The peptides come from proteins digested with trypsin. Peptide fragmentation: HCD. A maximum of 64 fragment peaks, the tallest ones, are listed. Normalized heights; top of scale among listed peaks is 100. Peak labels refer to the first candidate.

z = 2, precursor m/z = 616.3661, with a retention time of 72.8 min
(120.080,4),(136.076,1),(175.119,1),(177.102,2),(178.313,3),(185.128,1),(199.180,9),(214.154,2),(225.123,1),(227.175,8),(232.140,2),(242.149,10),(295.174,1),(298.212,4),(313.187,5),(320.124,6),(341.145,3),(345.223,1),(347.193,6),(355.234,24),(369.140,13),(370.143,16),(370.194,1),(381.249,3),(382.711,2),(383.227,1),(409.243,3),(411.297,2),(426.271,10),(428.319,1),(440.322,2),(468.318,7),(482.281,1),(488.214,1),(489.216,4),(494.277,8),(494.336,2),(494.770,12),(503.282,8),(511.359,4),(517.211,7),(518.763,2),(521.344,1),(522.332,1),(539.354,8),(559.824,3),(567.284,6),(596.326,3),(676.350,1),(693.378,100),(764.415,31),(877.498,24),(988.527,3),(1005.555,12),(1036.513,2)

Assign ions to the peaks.
y1 at 175.119, y2 at 232.140, y3 at 345.223, y4 at 482.281, y6 at 596.326, y7 at 693.378, y7^2 at 347.193, y8 at 764.415, y8^2 at 382.711, y9 at 877.498, y10 at 1005.555, y10^2 at 503.282, y11^2 at 559.824, b2 at 227.175, b3 at 355.234, b4 at 468.318, b5 at 539.354, y7-NH3 at 676.350, y10-NH3 at 988.527, y10-NH3^2 at 494.770, b5-H2O at 521.344, b5-NH3 at 522.332, a2 at 199.180, a4 at 440.322, a5 at 511.359, internal LA at 185.128, internal LQ-CO at 214.154, internal LQ at 242.149, internal QLA at 313.187, internal LQLA at 426.271

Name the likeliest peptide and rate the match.
1. LLQLAPGGHLGR | 99%

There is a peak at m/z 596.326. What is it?
m/z 596.326 is due to y6, that is, the last 6 residues (GGHLGR), charge 1+.

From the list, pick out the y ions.
y1, y2, y3, y4, y6, y7, y8, y9, y10 and y11.